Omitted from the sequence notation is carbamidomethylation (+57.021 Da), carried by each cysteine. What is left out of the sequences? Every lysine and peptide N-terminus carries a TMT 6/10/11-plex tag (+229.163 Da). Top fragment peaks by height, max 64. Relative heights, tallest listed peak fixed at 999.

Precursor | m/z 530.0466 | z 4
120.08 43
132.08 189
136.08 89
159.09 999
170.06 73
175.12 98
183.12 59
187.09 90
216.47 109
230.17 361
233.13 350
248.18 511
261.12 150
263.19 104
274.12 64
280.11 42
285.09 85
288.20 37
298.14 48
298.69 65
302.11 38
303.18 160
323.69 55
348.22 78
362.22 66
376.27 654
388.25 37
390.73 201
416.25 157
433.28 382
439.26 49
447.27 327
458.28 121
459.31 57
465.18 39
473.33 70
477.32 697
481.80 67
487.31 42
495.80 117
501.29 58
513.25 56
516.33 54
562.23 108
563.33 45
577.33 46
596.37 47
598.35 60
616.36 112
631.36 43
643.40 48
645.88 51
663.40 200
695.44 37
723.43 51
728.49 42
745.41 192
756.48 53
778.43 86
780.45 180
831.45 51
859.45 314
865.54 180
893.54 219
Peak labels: 136.08 -> immonium Y, 159.09 -> immonium W, 230.17 -> intact tag, 233.13 -> int. PY-CO, 261.12 -> int. PY, 274.12 -> int. WD-CO, 302.11 -> int. WD, 323.69 -> y3-NH3++, 362.22 -> b5++, 376.27 -> y1, 390.73 -> b6++, 447.27 -> b7++, 459.31 -> y2-H2O, 465.18 -> int. YWD, 477.32 -> y2, 495.80 -> b8++, 562.23 -> int. PYWD, 577.33 -> b9++, 663.40 -> y3, 695.44 -> a5, 723.43 -> b5, 778.43 -> y4, 780.45 -> b6, 865.54 -> a7, 893.54 -> b7
Peptide: HGSLVGIPYWDWTK
Confidence: 99%
Other candidates: -
Modifications: only the fixed ones
Chemical formula: C96[13C]8H151N21[15N]2O24
Mass error: +2.9 ppm
Matched intensity: 58%
Observed mass: 2116.157 Da

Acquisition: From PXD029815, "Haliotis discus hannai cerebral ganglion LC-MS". The origin of the sample is Haliotis discus hannai. Sample details: run type: fraction series; material: cerebral ganglion; time of day: 00:00 (group D) and 12:00 (group L) mixed in TMT set. The proteins underwent trypsin digestion. The peptide ions were fragmented by HCD; the mass spectrometer was LTQ FT.